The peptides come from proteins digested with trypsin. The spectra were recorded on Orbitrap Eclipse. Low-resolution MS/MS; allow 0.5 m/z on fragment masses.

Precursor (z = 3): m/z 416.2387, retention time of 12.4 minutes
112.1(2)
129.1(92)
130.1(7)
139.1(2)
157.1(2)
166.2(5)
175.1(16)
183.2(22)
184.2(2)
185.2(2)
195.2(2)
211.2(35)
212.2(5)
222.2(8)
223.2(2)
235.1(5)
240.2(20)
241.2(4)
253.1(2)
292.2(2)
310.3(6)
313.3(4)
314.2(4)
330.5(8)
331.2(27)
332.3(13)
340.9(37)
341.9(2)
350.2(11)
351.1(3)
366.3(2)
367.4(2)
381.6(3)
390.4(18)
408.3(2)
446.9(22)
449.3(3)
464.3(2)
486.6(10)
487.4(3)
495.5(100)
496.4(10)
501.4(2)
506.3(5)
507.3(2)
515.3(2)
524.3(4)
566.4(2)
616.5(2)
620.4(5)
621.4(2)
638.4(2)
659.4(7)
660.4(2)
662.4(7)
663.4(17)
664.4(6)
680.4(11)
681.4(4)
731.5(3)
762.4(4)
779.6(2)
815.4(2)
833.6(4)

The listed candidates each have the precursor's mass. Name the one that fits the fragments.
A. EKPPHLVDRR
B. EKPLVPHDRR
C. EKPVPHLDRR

Choose B, EKPLVPHDRR. Matching the b and y ions to the spectrum gives 7 for A, 15 for B and 7 for C.

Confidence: confident, 99%
Identified fragments:
495.5,y8^2+
340.9,y5^2+
331.2,y2
446.9,y7^2+
240.2,b2-18
390.4,y6^2+
663.4,y5-17
175.1,y1
680.4,y5
486.6,y8-18^2+ or y8-17^2+
681.4,y5 isotope
314.2,y2-17
313.3,y2-18